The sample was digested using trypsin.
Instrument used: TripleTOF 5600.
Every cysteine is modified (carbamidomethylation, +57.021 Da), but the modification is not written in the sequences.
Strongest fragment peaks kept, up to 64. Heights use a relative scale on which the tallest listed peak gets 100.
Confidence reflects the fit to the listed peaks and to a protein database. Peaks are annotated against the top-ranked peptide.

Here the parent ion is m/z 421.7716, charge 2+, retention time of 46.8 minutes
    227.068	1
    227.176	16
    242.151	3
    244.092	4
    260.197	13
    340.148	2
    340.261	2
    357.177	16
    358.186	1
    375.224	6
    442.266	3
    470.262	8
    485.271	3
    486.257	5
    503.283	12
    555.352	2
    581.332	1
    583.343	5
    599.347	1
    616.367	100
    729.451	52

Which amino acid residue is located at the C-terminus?
Lysine (K).

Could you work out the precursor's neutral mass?
Using (m/z − 1.00728) × 2, the mass is 841.529 Da.

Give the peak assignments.
y2 +IK at 260.197; y3 +D at 375.224; y4 +Q at 503.283; y5 +L at 616.367; y6 +L at 729.451; b2 +IL at 227.176; b3 +L at 340.261; b5 +QD at 583.343; y4-H2O at 485.271; y4-NH3 at 486.257; a5 at 555.352; LQ internal at 242.151; QD internal at 244.092; LQD internal at 357.177; LLQD internal at 470.262

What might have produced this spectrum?
1. ILLQDIK 98%

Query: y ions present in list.
y2, y3, y4, y5 and y6.

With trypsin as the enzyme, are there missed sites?
It has none.

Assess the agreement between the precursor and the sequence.
The m/z should be 421.7709 in theory, so the error is +1.6 ppm.